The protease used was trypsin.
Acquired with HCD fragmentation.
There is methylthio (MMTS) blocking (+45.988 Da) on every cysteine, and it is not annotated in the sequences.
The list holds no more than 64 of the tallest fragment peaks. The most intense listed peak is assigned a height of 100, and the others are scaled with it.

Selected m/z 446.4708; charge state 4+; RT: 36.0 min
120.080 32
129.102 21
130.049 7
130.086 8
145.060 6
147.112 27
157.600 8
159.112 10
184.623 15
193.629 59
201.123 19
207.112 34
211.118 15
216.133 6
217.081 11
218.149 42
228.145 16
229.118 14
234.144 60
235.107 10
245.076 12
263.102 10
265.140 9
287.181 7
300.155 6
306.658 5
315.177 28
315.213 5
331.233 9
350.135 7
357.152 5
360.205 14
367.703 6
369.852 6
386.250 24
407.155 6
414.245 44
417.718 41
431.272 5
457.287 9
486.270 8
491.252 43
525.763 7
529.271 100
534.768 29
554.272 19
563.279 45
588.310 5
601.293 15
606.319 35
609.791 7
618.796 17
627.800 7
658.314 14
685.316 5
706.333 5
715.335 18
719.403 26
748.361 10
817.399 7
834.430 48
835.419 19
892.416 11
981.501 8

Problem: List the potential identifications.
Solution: ARSVDEGSFDITRDSK, confident

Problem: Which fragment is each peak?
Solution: 120.08 = immonium F | 129.10 = y1-H2O | 130.09 = y1-NH3 | 145.06 = int(GS) | 147.11 = y1 | 201.12 = int(DI-CO) | 207.11 = int(SF-CO) | 211.12 = b2-NH3 | 216.13 = y2-H2O | 217.08 = int(DE-CO) | 228.15 = b2 | 229.12 = int(DI) | 234.14 = y2 | 235.11 = int(SF) | 245.08 = int(DE) | 263.10 = int(FD) | 265.14 = b5(2+) | 287.18 = a3 | 315.18 = b3 | 350.14 = int(SFD) | 360.21 = y6(2+) | 386.25 = a4 | 407.16 = int(GSFD) | 414.25 = b4 | 417.72 = y7(2+) | 491.25 = y8(2+) | 525.76 = y9-H2O(2+) | 529.27 = b5 | 534.77 = y9(2+) | 554.27 = y10-H2O(2+) | 563.28 = y10(2+) | 588.31 = y5-H2O | 606.32 = y5 | 618.80 = y11-H2O(2+) | 627.80 = y11(2+) | 658.31 = b6 | 685.32 = y12(2+) | 715.34 = b7 | 719.40 = y6 | 817.40 = y7-NH3 | 834.43 = y7 | 981.50 = y8

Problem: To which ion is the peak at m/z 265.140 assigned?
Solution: m/z 265.140 = b5(2+); the first 5 residues (ARSVD), charge 2+.